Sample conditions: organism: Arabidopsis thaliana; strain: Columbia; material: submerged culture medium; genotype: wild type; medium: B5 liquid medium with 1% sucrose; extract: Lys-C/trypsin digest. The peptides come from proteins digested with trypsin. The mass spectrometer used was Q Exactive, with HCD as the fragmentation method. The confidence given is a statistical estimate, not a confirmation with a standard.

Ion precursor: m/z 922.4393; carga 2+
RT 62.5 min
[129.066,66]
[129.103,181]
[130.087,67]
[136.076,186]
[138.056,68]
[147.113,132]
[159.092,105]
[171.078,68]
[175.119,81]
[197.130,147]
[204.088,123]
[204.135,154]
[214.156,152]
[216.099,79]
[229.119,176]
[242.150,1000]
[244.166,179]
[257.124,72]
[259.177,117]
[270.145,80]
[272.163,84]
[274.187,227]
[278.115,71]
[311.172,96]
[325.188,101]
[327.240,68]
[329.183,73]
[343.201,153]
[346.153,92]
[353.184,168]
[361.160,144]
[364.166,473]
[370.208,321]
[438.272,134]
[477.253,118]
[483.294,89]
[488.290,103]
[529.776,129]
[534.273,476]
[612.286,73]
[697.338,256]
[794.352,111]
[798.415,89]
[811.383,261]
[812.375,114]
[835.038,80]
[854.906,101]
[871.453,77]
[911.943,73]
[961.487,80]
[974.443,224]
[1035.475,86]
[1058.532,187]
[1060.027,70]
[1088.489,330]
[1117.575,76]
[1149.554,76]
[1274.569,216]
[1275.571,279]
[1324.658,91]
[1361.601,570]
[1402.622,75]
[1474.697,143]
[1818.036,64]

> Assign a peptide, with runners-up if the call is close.
GAIQLSWNYNYGLC(+57.02)GK (firm, 99%)

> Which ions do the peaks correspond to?
129.066 b2
129.103 y1-H2O
130.087 y1-NH3
136.076 Imm-Y
147.113 y1
159.092 Imm-W
204.135 y2
214.156 a3
242.150 b3
278.115 int. NY
311.172 int. QLS-H2O
329.183 int. QLS
346.153 y3-H2O
353.184 b4-NH3
364.166 y3
370.208 b4
477.253 y4
483.294 b5
534.273 y5
697.338 y6
794.352 y7-NH3
811.383 y7
974.443 y8
1088.489 y9
1274.569 y10
1275.571 y10 isotope
1361.601 y11
1474.697 y12

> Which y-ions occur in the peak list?
y1, y2, y3, y4, y5, y6, y7, y8, y9, y10, y11 and y12.

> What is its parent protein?
Endochitinase CHI (CHI, O24603, Arabidopsis thaliana), residues 177 to 192; the same sequence is also encoded elsewhere (other genes: 2).

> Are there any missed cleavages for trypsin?
No, none.

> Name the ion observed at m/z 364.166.
The ion y3 accounts for m/z 364.166: the last 3 residues (CGK), charge 1+.